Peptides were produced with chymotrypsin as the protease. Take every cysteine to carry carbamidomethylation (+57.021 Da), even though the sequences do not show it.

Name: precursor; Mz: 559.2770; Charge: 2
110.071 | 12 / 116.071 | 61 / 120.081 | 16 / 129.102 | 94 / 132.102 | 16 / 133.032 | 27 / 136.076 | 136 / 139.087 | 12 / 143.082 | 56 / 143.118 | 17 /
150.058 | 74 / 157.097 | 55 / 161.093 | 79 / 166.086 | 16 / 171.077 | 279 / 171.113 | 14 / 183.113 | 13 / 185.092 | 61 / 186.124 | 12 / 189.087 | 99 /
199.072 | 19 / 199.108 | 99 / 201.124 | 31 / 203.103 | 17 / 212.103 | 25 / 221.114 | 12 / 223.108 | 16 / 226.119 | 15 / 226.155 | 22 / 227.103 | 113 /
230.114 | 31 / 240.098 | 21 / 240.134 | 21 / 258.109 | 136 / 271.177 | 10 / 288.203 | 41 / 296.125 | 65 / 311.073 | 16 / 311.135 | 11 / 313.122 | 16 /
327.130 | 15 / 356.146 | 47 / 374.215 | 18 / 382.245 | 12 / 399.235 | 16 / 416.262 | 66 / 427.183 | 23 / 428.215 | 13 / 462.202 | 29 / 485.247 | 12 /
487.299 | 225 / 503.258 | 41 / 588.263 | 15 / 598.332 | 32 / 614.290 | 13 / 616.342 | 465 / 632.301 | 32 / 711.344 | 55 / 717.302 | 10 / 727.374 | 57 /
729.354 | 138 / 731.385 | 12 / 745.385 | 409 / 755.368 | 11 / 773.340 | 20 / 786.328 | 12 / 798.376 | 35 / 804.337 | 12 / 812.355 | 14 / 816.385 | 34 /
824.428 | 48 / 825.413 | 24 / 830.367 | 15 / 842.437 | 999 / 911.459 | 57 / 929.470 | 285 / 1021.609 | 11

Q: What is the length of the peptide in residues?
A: 10 residues long.

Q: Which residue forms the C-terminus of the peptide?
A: Leucine or isoleucine (L/I).

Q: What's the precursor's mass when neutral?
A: 1116.539 Da, the result of (m/z minus 1.00728) times 2.

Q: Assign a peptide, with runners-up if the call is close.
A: STSPEEAQRL
Confidence: 99%
Close rivals: none close

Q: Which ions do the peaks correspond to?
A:
132.102,y1
157.097,SP-CO internal
161.093,a2
171.077,b2-H2O
185.092,SP internal
189.087,b2
199.108,PE-CO internal
227.103,PE internal
258.109,b3-H2O
271.177,y2-NH3
288.203,y2
356.146,PEE internal
399.235,y3-NH3
416.262,y3
427.183,PEEA internal
485.247,EAQR internal
487.299,y4
598.332,y5-H2O
616.342,y5
711.344,PEEAQR internal
727.374,y6-H2O
745.385,y6
824.428,y7-H2O
825.413,y7-NH3
842.437,y7
911.459,y8-H2O
929.470,y8

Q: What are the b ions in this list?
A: b2.